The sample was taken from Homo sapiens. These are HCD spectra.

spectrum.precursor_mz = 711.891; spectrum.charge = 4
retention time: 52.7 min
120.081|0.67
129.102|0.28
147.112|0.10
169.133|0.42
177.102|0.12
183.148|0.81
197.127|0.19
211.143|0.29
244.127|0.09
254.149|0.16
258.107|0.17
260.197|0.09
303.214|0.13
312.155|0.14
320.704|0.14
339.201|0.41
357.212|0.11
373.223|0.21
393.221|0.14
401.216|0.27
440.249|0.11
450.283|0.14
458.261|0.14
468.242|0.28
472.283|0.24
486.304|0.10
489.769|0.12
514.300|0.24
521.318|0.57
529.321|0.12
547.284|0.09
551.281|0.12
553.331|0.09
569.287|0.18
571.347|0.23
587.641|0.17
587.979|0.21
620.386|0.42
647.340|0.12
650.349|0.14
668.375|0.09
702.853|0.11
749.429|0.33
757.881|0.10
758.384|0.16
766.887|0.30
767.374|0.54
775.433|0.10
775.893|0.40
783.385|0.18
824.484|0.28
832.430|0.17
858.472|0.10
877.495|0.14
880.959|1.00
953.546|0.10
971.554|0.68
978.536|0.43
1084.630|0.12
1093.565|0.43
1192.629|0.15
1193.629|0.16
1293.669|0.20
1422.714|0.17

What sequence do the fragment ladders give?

The precursor ion (m/z 711.891, charge 4+) has a neutral mass of 2843.535 Da.

Here is the y series, read from the C-terminus and starting from water plus a proton (19.018):
y1 147.112: +128.094 = K
y2 303.214: +156.102 = R
y3 450.283: +147.069 = F
y4 521.318: +71.035 = A
y5 620.386: +99.068 = V
y6 749.429: +129.043 = E
y7 877.495: +128.066 = Q
y8 978.536: +101.041 = T
y9 1093.565: +115.029 = D
y10 1192.629: +99.064 = V
y11 1293.669: +101.040 = T
y12 1422.714: +129.045 = E
Step from the final y ion to the whole peptide (MH+): 1421.83 = an unresolved gap

From the N-terminus, the b series, with one proton (1.007) as its origin:
b 357.212: +356.205 = an unresolved gap
b 458.261: +101.049 = T
b 571.347: +113.086 = L/I
b 824.484: +253.137 = tentatively P + R, order unknown
b 971.554: +147.070 = F
b 1084.630: +113.076 = L/I

Given the precursor mass, the b ion at 1084.630 and the y ion at 1422.714 break bonds that are 338.21 apart: an unresolved gap

So far the sequence reads {356.205}TL{253.137}FL{338.21}ETVDTQEVAFRK, with masses in place of the unread parts. Leu and Ile weigh the same, so both are written L.

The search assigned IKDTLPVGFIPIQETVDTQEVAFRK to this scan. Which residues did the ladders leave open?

356.205 = IKD (calculated 356.206)
253.137 = PVG (calculated 253.143)
338.21 = PIQ (calculated 338.195)
Total: 2843.543 Da calculated, 2843.535 Da from the precursor.

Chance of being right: 99%
Peak identities:
mz,ion
120.08,F immonium
129.10,y1-H2O+
147.11,y1+
169.13,internal PV-CO
183.15,internal LP-CO
197.13,internal PV
211.14,internal LP
244.13,internal KD
254.15,internal PVG
258.11,internal QE
303.21,y2+
339.20,b3-H2O+
357.21,b3+
401.22,internal PVGF
440.25,b4-H2O+
450.28,y3+
458.26,b4+
468.24,internal PIQE
489.77,y8++
514.30,internal PVGFI
521.32,y4+
547.28,y9++
553.33,b5-H2O+
571.35,b5+
587.64,y15+++
587.98,y15+++ isotope
620.39,y5+
647.34,y11++
702.85,y12-H2O++
749.43,y6+
766.89,y13-H2O++
767.37,y13-NH3++
775.89,y13++
824.48,b8+
832.43,y14++
877.50,y7+
880.96,y15++
953.55,b9-H2O+
971.55,b9+
978.54,y8+
1084.63,b10+
1093.57,y9+
1192.63,y10+
1193.63,y10+ isotope
1293.67,y11+
1422.71,y12+